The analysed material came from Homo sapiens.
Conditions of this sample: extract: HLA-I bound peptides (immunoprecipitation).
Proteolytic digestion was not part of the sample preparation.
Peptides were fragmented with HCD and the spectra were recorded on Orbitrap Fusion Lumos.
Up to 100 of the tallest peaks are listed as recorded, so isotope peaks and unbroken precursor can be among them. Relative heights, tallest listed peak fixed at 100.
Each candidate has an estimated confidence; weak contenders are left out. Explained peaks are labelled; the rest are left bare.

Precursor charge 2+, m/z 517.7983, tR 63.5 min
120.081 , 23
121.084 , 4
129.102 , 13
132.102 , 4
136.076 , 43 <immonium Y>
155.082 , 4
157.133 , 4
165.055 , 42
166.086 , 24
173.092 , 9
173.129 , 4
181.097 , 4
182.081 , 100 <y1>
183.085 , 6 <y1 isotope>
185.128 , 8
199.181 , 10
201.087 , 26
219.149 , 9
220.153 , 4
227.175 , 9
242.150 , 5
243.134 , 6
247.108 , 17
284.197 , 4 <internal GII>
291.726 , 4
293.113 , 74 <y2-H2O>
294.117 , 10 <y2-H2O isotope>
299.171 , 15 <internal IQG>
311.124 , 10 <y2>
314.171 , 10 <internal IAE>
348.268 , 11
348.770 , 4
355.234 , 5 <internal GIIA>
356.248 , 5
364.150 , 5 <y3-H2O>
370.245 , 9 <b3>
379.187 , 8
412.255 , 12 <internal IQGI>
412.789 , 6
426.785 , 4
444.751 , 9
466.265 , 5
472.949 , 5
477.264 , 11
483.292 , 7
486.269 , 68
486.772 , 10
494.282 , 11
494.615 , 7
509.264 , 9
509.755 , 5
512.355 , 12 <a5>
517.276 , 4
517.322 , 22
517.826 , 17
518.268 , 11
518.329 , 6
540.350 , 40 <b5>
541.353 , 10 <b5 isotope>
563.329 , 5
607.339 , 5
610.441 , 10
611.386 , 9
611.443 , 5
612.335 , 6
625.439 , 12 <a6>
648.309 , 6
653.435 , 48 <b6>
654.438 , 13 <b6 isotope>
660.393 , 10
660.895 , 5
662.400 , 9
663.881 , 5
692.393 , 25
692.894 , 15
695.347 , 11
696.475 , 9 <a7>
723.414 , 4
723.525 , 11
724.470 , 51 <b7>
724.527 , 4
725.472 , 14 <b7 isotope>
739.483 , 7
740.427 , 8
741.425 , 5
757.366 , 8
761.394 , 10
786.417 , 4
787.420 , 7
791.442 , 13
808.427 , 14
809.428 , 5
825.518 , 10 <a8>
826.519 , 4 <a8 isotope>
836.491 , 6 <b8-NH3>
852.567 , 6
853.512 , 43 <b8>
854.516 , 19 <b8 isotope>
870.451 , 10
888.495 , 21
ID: KIQGIIAEY
Reliability: secure, 99%
Modifications: none | Molecular formula: C48H79N11O14 | Monoisotopic mass: 1033.5808 Da | Error: +1.2 ppm | Share of listed intensity explained: 45% | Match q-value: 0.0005 | From protein: TBC1 domain family member 9 (TBC1D9, Q6ZT07) | Location: 118-126 | Species: Homo sapiens | Precursor neutral mass: 1033.582 Da | Residues whose order the peaks leave open: K1-Q3, G4-I5